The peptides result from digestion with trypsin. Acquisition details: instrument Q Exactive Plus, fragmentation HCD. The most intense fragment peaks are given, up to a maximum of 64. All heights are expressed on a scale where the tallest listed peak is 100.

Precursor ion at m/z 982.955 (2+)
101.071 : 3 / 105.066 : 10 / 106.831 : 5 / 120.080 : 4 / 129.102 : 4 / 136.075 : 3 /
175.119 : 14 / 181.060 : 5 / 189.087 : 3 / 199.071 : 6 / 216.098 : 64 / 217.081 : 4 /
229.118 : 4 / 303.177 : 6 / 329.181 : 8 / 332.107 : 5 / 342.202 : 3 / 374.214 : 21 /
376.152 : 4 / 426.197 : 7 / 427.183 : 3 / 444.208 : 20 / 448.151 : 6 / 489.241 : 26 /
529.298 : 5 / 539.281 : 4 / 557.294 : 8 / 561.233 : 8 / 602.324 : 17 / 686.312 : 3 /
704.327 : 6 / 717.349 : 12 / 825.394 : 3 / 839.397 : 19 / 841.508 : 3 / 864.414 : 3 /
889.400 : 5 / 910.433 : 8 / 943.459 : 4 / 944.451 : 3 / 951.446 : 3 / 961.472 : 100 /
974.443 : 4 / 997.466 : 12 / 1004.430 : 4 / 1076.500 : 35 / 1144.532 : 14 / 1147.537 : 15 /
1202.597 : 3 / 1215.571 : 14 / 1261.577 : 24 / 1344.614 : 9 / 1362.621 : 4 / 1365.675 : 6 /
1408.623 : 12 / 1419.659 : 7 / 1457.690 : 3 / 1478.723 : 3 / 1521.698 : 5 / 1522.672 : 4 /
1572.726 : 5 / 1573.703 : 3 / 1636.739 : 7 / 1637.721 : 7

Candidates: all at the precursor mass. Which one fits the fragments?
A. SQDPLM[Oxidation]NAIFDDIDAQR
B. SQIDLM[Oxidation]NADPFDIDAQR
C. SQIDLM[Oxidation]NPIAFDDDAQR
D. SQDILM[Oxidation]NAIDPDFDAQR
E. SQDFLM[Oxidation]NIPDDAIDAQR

Final answer: B, SQIDLM[Oxidation]NADPFDIDAQR.

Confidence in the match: firm
Ion assignments:
961.472: y8
216.098: b2
1076.500: y9
489.241: y4
1261.577: y11
374.214: y3
444.208: b4
602.324: y5
1147.537: y10
175.119: y1
1408.623: y12
717.349: y6
1344.614: y12-CH4SO
329.181: b3
557.294: b5
426.197: b4-H2O
448.151: internal-M[Oxidation]NAD
303.177: y2
704.327: b6
199.071: b2-NH3
1521.698: y13
889.400: b8
1572.726: y14-CH4SO
529.298: a5
1004.430: b9
120.080: imm(F)
376.152: internal-DLM[Oxidation]
539.281: b5-H2O
229.118: internal-ID
974.443: parent-NH3²⁺
943.459: y8-H2O
864.414: y7
427.183: b4-NH3
686.312: b6-H2O
101.071: imm(Q)
944.451: y8-NH3
342.202: internal-IDL